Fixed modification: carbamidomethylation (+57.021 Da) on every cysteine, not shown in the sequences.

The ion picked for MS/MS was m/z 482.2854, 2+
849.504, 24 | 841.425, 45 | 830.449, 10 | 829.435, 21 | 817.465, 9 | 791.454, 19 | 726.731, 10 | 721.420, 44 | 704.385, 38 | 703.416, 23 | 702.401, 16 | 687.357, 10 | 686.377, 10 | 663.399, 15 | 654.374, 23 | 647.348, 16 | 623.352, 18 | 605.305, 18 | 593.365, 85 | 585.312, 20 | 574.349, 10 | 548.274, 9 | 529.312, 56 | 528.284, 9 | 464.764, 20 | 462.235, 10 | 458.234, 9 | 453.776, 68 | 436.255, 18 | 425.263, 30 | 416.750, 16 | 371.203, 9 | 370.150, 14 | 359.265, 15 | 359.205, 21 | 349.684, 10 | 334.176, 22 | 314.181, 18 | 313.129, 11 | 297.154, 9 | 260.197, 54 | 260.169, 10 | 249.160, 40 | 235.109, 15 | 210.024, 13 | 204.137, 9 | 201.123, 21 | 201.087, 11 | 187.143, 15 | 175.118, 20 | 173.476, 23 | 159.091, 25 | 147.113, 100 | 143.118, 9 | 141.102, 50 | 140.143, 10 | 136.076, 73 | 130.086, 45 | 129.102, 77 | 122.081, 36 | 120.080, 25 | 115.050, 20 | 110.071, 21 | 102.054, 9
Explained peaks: 147.113 [y1 +K], 260.197 [y2 +L], 359.265 [y3 +V], 593.365 [y5 +SF], 721.420 [y6 +Q], 371.203 [b2 +K[GG]Q], 458.234 [b3 +S], 605.305 [b4 +F], 129.102 [y1-H2O], 130.086 [y1-NH3], 703.416 [y6-H2O], 334.176 [SFV internal], 462.235 [QSFV internal], 120.080 [F immonium]
Proposed sequence: K[GG]QSFVLK
Estimated confidence: secure, 99%
Other contenders: none in contention
Molecular formula: C44H74N12O12
Precursor error: +1.4 ppm
Matched intensity: 34%
Cleavages seen: 6 of 6
Organism: Mus musculus
Order not shown by the fragments: none

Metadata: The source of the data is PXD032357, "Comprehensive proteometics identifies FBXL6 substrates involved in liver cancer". Sample: Mus musculus. The sample: material: liver tissue; health: hepatocellular carcinoma. The peptides come from proteins digested with trypsin. The mass spectrometer used was Orbitrap Fusion, with HCD as the fragmentation method.